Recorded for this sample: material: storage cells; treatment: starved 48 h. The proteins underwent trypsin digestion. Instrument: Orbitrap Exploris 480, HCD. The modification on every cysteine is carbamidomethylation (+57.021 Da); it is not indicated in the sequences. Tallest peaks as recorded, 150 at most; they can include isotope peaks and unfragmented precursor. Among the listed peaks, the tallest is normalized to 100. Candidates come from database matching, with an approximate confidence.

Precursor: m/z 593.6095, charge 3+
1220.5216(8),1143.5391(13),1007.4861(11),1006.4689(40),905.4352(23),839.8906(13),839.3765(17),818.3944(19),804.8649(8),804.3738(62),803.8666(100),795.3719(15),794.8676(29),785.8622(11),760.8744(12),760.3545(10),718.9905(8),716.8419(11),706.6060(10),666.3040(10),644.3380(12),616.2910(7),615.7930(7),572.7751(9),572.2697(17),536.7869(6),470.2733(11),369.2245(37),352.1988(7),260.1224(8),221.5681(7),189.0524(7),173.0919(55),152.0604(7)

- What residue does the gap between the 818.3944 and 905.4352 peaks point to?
  The interval measures 87.0408 and matches serine (S), residue mass 87.0320.

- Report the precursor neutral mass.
  From (m/z − 1.00728) × 3 we get 1777.807 Da.

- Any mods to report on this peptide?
  No reportable modification.

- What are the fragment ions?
  803.8666,y16^2+
804.3738,y16^2+ isotope
173.0919,b2
1006.4689,y10
369.2245,y3
794.8676,y16-H2O^2+
905.4352,y9
818.3944,y8
839.3765,y17^2+
572.2697,y11^2+
795.3719,y16-H2O^2+ isotope
1143.5391,y11
644.3380,y6
470.2733,y4
716.8419,y14^2+
666.3040,y13^2+
760.3545,y15^2+
572.7751,y11^2+ isotope
260.1224,b3
352.1988,y3-NH3
615.7930,y12^2+
616.2910,y12^2+ isotope

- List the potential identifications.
  1. TASSTTSHTSSSSSTPPR (firm)

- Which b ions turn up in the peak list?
  b2 and b3.

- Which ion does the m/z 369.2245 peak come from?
  m/z 369.2245 is assigned as y3, that is, the last 3 residues (PPR), charge 1+.

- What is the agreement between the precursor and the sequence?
  Error -0.7 ppm vs. calculated m/z 593.6099.

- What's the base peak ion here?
  The m/z 803.8666 peak is y16^2+, meaning the last 16 residues (SSTTSHTSSSSSTPPR), charge 2+.